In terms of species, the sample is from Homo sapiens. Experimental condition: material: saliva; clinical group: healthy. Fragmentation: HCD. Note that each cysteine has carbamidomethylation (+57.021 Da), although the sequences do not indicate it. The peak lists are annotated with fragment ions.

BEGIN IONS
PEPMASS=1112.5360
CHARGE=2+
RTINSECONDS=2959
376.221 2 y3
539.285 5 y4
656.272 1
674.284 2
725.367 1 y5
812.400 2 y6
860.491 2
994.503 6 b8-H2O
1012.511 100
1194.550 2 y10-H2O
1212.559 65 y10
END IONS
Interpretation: (ac)-EEIAQRSRAEAESWYQTK
Assignment confidence: 0.90
Modified residues: acetylation on the N-terminus | Chemical formula: C95H146N28O34 | Theoretical neutral mass: 2223.0556 Da | Error: +0.8 ppm | Explained intensity: 44% | Cleavages seen: 5 of 17 | Order not shown by the fragments: E1-R8, A9-E12, Q16-K18